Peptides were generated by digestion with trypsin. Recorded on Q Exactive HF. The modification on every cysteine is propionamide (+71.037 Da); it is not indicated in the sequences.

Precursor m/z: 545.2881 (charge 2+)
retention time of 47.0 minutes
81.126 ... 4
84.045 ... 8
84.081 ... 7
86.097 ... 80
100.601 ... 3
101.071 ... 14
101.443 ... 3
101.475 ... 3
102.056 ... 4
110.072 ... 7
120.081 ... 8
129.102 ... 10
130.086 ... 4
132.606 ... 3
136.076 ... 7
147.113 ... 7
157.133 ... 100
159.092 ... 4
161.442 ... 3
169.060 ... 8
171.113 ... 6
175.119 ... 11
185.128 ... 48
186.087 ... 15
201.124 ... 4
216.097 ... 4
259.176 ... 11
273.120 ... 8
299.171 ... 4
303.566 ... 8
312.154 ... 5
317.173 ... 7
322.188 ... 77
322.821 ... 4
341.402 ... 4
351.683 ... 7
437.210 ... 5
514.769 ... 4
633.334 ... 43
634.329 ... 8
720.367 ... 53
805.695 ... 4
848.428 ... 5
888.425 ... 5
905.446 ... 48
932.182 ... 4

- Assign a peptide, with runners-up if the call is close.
  ALGQSPVDFR
Est. probability: 0.99
Also possible: n/a

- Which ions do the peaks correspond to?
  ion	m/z
imm(Q-17)	84.05
imm(L/I)	86.10
imm(Q)	101.07
imm(F)	120.08
a2	157.13
int. LG	171.11
y1	175.12
b2	185.13
int. GQ	186.09
int. QS	216.10
int. GQS	273.12
int. LGQ	299.17
int. PVD	312.15
y5(2+)	317.17
y2	322.19
y6-18(2+)	351.68
y3	437.21
y5	633.33
y6	720.37
y7	848.43
y8-17	888.43
y8	905.45

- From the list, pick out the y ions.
  y1, y2, y3, y5, y6, y7 and y8.

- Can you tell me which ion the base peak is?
  Peak at m/z 157.133, assigned a2: the first 2 residues (AL), charge 1+, minus CO.

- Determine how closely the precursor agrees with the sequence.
  Theoretical m/z = 545.2880, thus error = +0.2 ppm.

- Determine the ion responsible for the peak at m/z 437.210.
  Assignment for m/z 437.210: y3, i.e. the last 3 residues (DFR), charge 1+.